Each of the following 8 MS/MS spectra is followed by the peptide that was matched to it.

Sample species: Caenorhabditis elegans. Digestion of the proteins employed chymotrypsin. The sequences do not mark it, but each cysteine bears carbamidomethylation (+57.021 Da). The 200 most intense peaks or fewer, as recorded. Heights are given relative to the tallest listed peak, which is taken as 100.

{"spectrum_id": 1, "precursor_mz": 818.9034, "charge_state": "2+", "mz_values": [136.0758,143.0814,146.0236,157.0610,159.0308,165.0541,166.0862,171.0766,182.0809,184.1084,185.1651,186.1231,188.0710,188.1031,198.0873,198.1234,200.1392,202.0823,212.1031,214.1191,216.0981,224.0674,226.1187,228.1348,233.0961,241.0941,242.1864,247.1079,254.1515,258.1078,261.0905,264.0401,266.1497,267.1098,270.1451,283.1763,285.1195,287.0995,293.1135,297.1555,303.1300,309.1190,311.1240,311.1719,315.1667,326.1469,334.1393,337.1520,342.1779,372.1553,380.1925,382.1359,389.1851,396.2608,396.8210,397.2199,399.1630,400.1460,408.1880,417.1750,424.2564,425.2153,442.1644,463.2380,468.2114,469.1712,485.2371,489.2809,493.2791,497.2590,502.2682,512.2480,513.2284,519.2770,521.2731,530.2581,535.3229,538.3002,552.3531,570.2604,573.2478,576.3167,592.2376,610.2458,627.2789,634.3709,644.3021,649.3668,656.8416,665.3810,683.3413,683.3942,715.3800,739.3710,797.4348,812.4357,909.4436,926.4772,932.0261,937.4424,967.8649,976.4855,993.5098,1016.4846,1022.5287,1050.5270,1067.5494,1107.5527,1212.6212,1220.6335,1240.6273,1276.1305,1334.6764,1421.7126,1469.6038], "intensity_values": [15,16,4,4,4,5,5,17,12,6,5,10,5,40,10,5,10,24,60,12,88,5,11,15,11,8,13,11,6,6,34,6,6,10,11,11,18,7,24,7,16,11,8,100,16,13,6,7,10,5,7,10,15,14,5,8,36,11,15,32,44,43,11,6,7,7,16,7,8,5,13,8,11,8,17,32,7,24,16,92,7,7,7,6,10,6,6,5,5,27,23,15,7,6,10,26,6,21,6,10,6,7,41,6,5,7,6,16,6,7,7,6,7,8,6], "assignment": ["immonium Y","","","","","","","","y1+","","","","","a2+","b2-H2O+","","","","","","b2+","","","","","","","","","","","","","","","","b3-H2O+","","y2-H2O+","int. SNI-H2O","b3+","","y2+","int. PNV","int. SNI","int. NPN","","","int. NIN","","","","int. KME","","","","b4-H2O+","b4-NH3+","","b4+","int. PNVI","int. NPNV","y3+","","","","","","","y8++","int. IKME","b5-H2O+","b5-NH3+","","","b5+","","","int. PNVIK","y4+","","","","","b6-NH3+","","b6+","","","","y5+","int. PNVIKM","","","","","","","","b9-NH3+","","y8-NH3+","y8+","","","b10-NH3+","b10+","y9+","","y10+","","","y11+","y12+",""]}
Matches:
#1 NTSNINPNVIKMEY: 0.99
Protein match: alanine transaminase (C32F10.8, O01685) | Residues: 30-43 | Order taken from the database: N1-T2, P7-V9

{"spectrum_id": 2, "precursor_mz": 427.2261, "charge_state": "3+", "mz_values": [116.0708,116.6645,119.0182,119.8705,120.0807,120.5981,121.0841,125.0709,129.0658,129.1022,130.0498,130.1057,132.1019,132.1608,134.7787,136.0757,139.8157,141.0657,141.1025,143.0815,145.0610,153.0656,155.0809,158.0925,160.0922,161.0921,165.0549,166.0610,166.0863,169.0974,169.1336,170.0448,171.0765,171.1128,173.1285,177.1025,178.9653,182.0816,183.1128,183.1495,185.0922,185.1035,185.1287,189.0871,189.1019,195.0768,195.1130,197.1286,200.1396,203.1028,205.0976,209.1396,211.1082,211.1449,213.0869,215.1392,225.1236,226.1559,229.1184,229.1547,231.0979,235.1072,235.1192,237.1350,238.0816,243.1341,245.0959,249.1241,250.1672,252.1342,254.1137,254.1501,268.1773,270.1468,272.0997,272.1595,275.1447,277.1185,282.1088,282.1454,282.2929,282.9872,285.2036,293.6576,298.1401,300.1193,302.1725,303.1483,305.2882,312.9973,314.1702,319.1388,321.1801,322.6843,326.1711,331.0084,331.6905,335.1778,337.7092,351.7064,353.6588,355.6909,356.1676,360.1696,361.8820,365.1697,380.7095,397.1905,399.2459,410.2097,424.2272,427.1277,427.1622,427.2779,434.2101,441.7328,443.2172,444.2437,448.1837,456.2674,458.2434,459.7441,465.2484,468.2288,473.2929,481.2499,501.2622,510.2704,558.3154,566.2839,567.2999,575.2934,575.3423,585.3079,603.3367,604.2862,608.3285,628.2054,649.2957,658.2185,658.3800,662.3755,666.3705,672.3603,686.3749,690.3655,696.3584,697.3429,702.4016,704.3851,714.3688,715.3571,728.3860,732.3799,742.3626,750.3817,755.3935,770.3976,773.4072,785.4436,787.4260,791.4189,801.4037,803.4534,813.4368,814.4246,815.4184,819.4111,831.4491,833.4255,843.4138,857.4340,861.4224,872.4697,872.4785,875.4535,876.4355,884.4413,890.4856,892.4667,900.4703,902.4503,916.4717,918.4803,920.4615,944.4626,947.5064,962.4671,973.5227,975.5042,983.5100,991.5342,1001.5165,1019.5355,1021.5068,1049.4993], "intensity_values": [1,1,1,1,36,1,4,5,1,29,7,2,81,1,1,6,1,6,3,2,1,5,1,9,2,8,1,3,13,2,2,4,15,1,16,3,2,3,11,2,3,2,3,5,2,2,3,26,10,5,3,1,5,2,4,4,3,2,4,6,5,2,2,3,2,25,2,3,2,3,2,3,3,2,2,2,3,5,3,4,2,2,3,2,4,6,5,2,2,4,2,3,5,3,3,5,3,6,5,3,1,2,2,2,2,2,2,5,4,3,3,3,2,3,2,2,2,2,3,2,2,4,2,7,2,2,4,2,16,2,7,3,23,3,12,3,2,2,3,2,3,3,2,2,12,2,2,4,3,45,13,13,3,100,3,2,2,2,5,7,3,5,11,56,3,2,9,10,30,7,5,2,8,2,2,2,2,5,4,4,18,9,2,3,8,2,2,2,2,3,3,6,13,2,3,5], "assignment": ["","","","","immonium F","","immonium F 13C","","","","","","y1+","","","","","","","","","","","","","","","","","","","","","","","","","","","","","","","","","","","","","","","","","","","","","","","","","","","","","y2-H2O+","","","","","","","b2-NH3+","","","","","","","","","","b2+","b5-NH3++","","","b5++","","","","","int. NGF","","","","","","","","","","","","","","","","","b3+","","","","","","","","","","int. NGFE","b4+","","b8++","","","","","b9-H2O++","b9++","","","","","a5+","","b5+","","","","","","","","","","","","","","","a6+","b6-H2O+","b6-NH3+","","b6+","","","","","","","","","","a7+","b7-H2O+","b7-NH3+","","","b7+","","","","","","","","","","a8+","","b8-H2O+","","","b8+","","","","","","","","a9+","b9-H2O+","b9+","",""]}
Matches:
#1 KRNGFEVSTEL: 0.99
Protein match: Putative thiosulfate sulfurtransferase mpst-1 (mpst-1, O17730) | Residues: 154-164 | Order taken from the database: K1-R2

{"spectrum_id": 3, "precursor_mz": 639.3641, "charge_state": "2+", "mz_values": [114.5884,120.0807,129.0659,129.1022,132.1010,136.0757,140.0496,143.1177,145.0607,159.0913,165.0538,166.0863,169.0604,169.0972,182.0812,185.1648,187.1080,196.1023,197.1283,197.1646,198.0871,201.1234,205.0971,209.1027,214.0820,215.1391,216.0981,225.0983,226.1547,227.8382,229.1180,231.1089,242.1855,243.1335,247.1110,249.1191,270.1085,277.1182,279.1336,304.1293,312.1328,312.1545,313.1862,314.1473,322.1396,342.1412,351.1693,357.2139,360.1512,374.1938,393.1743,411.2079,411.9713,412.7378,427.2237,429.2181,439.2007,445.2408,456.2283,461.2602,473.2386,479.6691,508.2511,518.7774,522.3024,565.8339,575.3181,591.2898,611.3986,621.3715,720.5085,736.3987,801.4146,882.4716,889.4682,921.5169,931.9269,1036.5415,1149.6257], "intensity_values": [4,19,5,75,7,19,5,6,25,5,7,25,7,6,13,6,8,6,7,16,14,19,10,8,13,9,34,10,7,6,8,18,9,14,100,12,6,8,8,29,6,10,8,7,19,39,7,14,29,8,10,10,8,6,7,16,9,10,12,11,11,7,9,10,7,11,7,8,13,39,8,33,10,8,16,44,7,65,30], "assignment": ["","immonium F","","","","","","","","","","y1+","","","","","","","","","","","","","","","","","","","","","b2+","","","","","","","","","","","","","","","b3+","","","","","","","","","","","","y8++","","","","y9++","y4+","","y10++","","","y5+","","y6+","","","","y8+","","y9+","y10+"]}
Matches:
#1 KIDGKDVSIRF: 0.99
Protein match: Methylcrotonoyl-CoA carboxylase subunit alpha, mitochondrial (mccc-1, O45430) | Residues: 512-522 | Order taken from the database: G4-K5, S8-R10

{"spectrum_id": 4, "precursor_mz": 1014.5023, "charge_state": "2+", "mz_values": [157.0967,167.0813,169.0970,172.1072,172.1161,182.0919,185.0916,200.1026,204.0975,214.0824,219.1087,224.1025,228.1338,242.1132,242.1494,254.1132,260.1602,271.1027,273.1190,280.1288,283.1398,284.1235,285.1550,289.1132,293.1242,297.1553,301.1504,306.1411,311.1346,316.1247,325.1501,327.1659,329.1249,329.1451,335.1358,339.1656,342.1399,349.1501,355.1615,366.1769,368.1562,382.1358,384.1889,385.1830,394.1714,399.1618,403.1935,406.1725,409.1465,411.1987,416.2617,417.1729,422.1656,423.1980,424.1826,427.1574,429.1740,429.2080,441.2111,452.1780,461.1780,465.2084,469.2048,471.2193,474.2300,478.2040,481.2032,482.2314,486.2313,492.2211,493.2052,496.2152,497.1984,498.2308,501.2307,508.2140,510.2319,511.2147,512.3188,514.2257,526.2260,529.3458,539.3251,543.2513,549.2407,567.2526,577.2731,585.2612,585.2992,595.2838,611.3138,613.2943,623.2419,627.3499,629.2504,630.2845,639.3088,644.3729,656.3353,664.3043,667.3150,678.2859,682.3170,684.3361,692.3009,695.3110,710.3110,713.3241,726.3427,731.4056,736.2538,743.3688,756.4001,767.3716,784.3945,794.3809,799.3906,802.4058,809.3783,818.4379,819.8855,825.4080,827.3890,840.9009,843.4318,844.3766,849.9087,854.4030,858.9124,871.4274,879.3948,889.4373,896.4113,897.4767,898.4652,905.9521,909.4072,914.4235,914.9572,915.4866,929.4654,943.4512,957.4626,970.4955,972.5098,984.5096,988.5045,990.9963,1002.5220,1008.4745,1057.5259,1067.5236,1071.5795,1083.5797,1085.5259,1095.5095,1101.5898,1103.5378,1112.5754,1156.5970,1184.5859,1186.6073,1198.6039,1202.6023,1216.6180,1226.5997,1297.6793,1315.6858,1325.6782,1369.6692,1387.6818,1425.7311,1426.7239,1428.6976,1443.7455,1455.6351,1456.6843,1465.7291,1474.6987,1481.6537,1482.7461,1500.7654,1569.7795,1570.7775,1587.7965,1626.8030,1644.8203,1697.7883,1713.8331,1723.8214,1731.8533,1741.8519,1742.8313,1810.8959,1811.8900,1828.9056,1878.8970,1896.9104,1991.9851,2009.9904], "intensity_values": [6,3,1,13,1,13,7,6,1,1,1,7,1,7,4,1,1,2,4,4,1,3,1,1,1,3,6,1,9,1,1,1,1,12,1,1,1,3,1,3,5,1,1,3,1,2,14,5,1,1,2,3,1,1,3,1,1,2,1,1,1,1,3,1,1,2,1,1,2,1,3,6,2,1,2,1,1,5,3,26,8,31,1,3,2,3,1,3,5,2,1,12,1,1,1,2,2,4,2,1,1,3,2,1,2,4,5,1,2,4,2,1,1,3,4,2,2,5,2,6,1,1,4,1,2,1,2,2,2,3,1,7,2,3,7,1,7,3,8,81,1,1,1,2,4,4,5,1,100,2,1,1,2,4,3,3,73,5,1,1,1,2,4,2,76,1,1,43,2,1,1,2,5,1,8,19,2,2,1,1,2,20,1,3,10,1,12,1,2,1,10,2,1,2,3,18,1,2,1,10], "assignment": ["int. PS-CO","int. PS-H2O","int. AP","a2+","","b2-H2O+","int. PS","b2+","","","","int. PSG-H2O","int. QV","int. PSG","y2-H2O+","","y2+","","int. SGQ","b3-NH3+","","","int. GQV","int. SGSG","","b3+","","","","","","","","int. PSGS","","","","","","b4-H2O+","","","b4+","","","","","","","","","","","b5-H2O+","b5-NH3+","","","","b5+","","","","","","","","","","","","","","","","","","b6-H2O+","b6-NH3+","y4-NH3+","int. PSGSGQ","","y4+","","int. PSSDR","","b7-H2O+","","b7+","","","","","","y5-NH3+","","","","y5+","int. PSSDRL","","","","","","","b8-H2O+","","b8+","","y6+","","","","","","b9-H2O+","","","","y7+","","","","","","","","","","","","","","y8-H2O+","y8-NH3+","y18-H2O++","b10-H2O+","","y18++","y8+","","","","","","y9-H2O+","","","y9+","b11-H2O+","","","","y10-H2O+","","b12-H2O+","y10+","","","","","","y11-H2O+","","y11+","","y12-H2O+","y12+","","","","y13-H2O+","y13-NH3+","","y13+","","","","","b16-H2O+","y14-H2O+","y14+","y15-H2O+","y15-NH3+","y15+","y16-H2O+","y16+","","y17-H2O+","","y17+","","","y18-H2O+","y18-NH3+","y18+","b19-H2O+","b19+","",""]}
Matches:
#1 QAPSGSGQVDVSPSSDRLQL: 0.98
Protein match: Probable aconitate hydratase, mitochondrial (aco-2, P34455) | Residues: 542-561 | Order taken from the database: Q1-A2, R17-L18

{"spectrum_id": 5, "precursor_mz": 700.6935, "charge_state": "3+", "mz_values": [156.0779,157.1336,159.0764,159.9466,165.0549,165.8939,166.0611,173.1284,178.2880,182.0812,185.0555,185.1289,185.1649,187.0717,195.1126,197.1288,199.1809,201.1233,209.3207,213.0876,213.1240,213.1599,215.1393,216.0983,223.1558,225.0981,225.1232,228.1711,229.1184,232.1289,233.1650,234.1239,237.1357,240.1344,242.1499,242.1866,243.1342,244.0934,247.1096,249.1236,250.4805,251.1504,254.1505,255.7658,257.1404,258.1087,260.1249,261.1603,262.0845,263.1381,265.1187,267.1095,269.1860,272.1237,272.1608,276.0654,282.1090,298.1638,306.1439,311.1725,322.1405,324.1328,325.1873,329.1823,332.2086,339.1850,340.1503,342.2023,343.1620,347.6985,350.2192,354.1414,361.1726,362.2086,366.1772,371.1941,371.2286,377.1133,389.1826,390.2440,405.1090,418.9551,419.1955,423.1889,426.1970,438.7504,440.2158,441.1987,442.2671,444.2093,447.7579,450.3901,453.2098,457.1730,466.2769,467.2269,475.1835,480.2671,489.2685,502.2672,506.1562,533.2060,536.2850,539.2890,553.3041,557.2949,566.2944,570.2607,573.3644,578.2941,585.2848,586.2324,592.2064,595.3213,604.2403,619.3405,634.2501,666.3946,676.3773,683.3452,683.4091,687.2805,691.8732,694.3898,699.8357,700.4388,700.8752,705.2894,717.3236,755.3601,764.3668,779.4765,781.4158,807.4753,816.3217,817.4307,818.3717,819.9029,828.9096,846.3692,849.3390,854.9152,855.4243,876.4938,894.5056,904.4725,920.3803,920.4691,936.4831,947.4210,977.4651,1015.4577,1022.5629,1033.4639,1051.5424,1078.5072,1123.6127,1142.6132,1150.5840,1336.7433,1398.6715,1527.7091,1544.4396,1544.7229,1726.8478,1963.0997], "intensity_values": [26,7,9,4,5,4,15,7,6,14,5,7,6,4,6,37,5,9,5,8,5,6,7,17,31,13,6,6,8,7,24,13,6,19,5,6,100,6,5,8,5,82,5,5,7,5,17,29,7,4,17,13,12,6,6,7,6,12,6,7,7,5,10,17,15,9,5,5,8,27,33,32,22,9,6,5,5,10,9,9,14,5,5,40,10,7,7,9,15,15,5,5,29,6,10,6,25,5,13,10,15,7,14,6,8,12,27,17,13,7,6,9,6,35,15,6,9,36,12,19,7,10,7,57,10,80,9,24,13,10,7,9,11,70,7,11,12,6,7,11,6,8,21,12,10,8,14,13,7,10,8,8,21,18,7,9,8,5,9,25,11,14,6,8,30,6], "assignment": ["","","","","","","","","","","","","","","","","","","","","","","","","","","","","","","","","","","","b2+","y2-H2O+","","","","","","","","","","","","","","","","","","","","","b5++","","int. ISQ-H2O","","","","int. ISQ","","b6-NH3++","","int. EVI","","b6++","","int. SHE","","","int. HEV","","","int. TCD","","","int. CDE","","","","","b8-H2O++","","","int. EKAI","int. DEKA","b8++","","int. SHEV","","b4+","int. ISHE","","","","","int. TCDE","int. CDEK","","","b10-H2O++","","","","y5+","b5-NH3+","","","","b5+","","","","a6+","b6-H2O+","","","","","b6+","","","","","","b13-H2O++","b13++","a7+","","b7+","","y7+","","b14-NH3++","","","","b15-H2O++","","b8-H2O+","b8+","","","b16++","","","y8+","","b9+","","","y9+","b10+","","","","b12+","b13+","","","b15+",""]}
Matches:
#1 KISHEVISQTCDEKAIEL: 0.99
Protein match: Phospholipase A(2) (C31H1.5, Q18339) | Residues: 52-69 | Order taken from the database: K1-I2, S3-H4, K14-A15, E17-L18

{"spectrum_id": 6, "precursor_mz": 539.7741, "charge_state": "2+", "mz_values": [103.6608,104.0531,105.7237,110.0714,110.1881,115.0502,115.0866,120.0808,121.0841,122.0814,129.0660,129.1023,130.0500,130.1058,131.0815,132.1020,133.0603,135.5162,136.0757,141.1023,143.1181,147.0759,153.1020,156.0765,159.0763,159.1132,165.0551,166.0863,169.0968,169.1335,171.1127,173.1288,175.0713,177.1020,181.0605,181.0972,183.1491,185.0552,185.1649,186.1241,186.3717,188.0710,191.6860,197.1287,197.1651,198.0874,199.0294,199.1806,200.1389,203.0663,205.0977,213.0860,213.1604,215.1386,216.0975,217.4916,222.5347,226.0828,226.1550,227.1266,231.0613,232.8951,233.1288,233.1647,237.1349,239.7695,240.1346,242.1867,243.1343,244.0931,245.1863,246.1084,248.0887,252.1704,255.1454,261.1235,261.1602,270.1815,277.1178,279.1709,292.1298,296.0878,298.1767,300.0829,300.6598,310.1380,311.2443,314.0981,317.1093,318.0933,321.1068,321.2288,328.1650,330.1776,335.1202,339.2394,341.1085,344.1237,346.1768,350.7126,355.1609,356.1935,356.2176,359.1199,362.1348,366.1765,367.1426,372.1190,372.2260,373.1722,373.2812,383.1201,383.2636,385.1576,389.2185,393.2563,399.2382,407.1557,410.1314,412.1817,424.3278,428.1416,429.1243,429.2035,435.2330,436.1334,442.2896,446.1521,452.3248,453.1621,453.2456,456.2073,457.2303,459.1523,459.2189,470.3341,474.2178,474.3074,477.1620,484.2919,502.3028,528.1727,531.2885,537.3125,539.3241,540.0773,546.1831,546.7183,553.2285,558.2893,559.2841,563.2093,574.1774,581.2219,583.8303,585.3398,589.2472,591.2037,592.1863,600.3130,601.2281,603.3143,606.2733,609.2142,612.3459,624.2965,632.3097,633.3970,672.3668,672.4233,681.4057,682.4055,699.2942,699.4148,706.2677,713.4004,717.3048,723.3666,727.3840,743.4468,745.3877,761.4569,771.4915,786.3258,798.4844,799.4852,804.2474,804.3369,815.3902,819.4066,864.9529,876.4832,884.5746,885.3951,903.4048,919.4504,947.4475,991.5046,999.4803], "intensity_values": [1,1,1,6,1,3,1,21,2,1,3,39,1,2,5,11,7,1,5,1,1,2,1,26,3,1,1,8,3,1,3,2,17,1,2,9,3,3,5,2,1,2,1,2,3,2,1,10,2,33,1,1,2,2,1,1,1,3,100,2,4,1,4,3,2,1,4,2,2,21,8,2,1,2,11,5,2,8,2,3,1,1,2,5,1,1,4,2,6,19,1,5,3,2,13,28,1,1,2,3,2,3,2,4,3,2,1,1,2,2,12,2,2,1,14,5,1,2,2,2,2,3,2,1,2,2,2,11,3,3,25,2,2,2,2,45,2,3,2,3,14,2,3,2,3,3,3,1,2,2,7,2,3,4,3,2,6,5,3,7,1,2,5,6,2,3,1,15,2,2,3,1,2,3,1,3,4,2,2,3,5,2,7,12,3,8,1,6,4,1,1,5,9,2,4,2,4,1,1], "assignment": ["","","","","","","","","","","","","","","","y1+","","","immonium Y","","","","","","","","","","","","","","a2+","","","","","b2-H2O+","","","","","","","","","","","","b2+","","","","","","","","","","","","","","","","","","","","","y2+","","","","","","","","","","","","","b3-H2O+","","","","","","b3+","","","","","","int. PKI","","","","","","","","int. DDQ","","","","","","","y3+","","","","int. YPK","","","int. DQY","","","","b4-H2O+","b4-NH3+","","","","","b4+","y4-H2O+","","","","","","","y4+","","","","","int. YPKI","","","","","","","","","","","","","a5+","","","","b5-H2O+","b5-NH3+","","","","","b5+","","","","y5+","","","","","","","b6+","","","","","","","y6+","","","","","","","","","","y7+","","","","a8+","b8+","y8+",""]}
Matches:
#1 SDDQYPKIL: 0.99
Protein match: DNA polymerase V (CELE_K04C2.2, Q21210) | Residues: 217-225 | Order taken from the database: none

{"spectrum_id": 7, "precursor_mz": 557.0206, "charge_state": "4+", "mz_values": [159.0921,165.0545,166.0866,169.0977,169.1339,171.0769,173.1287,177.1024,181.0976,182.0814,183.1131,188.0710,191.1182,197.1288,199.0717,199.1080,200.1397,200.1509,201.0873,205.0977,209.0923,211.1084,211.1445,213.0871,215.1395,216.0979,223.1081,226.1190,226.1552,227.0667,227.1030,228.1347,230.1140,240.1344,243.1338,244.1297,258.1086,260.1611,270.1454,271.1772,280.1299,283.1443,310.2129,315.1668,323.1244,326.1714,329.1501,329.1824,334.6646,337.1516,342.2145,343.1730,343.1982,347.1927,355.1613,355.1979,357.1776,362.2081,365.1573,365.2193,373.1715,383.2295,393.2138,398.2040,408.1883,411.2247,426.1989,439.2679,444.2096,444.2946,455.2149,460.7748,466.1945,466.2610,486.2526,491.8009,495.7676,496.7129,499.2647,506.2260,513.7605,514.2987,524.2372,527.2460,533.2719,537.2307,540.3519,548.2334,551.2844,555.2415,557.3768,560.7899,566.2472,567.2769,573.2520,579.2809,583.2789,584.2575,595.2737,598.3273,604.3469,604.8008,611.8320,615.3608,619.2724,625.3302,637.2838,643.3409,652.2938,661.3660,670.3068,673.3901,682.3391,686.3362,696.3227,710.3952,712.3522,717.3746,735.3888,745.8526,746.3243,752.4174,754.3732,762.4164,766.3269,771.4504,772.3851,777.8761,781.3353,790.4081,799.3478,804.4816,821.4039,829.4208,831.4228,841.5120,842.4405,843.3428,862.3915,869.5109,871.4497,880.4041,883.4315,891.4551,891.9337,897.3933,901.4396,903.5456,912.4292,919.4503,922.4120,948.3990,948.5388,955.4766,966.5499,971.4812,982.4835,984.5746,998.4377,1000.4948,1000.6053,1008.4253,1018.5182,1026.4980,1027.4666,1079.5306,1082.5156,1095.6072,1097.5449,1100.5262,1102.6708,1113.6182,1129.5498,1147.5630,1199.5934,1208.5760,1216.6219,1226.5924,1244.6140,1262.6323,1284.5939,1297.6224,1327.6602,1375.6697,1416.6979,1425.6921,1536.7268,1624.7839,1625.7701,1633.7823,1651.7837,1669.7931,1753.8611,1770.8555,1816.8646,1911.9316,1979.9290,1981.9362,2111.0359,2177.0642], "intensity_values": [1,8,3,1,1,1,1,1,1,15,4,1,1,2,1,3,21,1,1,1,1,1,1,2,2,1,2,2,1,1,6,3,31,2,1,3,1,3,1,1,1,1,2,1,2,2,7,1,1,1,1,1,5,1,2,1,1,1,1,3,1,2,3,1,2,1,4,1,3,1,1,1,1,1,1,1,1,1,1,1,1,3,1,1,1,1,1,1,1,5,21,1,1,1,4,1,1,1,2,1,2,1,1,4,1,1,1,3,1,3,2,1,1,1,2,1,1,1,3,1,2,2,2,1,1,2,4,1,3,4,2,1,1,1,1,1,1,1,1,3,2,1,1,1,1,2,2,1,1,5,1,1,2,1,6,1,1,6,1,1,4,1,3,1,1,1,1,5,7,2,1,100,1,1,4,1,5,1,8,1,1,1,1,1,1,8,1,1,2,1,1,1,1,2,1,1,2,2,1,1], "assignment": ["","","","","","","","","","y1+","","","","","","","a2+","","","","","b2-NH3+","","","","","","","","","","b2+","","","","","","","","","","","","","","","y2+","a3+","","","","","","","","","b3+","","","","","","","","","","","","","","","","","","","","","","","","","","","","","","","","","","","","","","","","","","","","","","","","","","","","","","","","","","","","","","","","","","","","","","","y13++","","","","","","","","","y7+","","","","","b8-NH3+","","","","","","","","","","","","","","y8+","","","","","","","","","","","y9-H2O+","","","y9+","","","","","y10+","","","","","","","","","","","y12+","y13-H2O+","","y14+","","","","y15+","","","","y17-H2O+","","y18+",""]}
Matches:
#1 NIEDKAEPEVEEKKDAAFY: 0.99
Protein match: Protein LSM14 homolog car-1 (car-1, Q9XW17) | Residues: 211-229 | Order taken from the database: P8-E9, K13-A17

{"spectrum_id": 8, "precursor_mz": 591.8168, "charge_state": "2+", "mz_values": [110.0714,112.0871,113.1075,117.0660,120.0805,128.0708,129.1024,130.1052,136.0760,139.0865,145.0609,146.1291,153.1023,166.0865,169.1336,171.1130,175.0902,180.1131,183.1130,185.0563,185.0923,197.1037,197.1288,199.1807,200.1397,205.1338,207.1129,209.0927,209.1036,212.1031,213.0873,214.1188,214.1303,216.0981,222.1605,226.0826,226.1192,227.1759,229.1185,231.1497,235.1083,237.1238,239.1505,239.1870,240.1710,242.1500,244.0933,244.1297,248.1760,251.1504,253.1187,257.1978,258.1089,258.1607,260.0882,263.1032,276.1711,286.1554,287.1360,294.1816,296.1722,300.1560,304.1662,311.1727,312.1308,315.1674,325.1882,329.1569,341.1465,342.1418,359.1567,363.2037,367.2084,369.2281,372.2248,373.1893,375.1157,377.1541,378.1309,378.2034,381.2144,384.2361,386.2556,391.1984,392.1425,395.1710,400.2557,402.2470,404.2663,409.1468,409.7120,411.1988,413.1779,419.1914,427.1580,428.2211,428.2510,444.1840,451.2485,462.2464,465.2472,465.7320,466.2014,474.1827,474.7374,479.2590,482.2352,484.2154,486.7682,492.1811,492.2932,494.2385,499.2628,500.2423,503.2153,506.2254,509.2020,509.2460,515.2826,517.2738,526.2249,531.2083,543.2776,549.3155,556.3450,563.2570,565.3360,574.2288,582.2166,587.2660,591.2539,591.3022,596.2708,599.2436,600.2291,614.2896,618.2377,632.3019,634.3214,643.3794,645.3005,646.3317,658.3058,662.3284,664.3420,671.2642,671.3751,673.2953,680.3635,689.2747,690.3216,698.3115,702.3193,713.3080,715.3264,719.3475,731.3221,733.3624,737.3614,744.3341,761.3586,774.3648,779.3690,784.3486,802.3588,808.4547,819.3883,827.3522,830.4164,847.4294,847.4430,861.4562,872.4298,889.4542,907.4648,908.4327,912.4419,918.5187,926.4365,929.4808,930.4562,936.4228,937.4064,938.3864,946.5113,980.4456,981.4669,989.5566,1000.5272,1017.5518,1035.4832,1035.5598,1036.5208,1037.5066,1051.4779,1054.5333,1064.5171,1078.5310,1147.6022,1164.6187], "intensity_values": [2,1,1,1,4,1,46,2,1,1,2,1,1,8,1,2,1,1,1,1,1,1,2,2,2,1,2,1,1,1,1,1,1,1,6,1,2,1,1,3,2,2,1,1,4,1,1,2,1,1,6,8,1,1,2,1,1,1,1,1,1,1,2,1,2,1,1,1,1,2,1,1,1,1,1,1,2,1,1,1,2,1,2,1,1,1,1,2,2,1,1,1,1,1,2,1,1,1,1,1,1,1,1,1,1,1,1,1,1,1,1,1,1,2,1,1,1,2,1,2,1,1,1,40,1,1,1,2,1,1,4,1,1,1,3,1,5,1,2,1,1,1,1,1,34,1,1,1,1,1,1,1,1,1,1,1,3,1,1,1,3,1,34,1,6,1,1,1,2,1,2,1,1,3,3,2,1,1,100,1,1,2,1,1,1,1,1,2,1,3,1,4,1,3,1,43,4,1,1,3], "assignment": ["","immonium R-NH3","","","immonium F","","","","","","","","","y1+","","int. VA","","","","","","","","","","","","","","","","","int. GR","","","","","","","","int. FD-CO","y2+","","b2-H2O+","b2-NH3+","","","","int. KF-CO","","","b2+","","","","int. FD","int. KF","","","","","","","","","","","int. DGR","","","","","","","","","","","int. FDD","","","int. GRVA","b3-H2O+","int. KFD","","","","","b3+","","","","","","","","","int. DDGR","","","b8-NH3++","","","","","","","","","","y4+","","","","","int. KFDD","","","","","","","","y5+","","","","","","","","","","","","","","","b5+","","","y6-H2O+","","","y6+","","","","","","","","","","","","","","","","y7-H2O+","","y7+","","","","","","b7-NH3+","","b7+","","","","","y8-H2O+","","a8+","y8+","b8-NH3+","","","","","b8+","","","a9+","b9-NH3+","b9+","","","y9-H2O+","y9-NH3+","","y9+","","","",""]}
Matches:
#1 KKFDDGRVAF: 0.99
Protein match: Protein disulfide-isomerase 2 (pdi-2, Q17770) | Residues: 203-212 | Order taken from the database: none